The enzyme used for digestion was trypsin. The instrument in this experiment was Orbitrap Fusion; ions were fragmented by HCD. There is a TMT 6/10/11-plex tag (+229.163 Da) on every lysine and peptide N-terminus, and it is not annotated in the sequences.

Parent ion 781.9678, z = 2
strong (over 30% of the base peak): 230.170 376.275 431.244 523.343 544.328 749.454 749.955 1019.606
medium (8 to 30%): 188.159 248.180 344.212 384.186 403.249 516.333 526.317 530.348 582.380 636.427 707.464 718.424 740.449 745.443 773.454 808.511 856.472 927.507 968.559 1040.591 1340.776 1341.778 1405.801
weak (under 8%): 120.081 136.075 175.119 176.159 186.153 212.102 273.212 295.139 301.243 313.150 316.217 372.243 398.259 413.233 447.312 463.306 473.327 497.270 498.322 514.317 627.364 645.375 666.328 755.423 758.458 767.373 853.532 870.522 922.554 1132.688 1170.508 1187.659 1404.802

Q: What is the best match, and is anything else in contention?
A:
#1 NSLPNTAIFK 0.99

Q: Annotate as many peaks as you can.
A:
120.081  immonium F
212.102  internal PN
230.170  whole tag
295.139  internal PNT-H2O
313.150  internal PNT
316.217  a1
344.212  b1
376.275  y1
384.186  internal PNTA
403.249  a2
413.233  b2-H2O
431.244  b2
497.270  internal PNTAI
516.333  a3
523.343  y2
526.317  b3-H2O
544.328  b3
636.427  y3
707.464  y4
755.423  b5
773.454  precursor-NH3++
808.511  y5
856.472  b6
922.554  y6
927.507  b7
1019.606  y7
1040.591  b8
1132.688  y8
1187.659  b9

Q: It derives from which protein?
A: Serine/threonine-protein kinase Genghis Khan (gek, Q9W1B0), residues 1182 to 1191.

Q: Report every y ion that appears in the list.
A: y1, y2, y3, y4, y5, y6, y7 and y8.